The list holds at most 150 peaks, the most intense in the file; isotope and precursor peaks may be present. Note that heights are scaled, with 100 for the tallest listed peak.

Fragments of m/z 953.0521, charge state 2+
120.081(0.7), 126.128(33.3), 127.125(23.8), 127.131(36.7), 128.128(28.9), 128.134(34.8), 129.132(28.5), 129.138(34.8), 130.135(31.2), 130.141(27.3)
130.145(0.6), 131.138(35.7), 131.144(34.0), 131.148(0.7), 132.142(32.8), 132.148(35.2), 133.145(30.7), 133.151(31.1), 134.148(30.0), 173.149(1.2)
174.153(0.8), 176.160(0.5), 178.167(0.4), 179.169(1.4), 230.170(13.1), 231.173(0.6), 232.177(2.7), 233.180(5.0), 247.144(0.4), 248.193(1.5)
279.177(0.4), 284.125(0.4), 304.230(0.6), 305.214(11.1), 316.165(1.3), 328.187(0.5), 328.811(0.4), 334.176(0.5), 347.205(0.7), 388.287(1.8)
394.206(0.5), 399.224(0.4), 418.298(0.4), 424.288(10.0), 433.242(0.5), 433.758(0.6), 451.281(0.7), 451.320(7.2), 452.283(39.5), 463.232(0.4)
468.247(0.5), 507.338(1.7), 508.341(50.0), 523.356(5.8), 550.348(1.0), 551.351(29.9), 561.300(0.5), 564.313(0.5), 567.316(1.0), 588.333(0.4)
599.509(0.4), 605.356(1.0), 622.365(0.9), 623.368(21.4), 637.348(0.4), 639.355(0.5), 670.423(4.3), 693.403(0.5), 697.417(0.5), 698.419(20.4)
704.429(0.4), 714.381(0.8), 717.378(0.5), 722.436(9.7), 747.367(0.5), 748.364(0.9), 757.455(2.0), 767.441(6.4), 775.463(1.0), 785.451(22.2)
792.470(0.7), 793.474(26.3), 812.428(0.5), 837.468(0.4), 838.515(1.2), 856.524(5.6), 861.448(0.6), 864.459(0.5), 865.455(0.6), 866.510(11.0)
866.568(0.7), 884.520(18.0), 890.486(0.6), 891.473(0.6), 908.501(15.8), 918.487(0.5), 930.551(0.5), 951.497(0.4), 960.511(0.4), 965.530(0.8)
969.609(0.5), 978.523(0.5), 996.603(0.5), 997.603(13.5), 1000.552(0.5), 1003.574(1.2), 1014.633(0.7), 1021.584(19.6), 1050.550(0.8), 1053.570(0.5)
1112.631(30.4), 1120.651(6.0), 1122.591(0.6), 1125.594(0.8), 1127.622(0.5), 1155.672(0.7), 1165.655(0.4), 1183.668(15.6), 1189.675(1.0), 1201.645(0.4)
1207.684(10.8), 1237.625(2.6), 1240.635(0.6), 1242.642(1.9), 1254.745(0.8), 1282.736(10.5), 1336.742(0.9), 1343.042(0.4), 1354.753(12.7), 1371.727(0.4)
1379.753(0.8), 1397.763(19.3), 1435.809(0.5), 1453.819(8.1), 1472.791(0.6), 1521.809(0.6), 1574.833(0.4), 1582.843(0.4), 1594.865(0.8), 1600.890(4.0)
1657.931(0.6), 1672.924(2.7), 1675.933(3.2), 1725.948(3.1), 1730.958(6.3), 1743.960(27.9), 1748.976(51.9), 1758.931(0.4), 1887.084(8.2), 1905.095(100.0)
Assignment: (+304.21)-FVFSVLDAVN(+0.98)GK(+304.21) - confident
Modifications: a TMTpro tag on the N-terminus, deamidation on N10 and a TMTpro tag on K12
Explained intensity: 86%
Bonds covered: 11 of 11
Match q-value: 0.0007
Order not shown by the fragments: none
Marked peaks:
| m/z | ion |
|---|---|
| 120.08 | F immonium |
| 126.13 | reporter |
| 127.13 | reporter |
| 127.13 | reporter |
| 128.13 | reporter |
| 128.13 | reporter |
| 129.13 | reporter |
| 129.14 | reporter |
| 130.14 | reporter |
| 130.14 | reporter |
| 130.15 | reporter |
| 131.14 | reporter |
| 131.14 | reporter |
| 131.15 | reporter |
| 132.14 | reporter |
| 132.15 | reporter |
| 133.15 | reporter |
| 133.15 | reporter |
| 134.15 | reporter |
| 247.14 | int. VF |
| 305.21 | intact tag |
| 316.17 | int. VFS-H2O |
| 328.19 | int. VLD |
| 334.18 | int. VFS |
| 399.22 | int. VLDA |
| 424.29 | a1 |
| 433.24 | int. VFSV |
| 451.32 | y1 |
| 452.28 | b1 |
| 508.34 | y2 |
| 523.36 | a2 |
| 551.35 | b2 |
| 605.36 | y3-H2O |
| 623.37 | y3 |
| 670.42 | a3 |
| 698.42 | b3 |
| 704.43 | y4-H2O |
| 722.44 | y4 |
| 757.46 | a4 |
| 767.44 | b4-H2O |
| 785.45 | b4 |
| 793.47 | y5 |
| 856.52 | a5 |
| 866.51 | b5-H2O |
| 884.52 | b5 |
| 890.49 | y6-H2O |
| 891.47 | y6-NH3 |
| 908.50 | y6 |
| 969.61 | a6 |
| 997.60 | b6 |
| 1003.57 | y7-H2O |
| 1021.58 | y7 |
| 1112.63 | b7 |
| 1120.65 | y8 |
| 1155.67 | a8 |
| 1165.66 | b8-H2O |
| 1183.67 | b8 |
| 1189.68 | y9-H2O |
| 1207.68 | y9 |
| 1254.75 | a9 |
| 1282.74 | b9 |
| 1336.74 | y10-H2O |
| 1354.75 | y10 |
| 1379.75 | b10-H2O |
| 1397.76 | b10 |
| 1435.81 | y11-H2O |
| 1453.82 | y11 |
| 1905.10 | prec |

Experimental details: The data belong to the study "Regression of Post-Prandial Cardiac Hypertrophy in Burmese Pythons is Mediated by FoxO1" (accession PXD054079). Source organism: Python bivittatus. The sample: material: heart ventricle tissue; mixed: pooled feeding timepoints (TMT multiplex). Protein cleavage by trypsin. The instrument was Q Exactive HF-X. Fragments with a clear isotope pattern were recalculated as singly charged ions.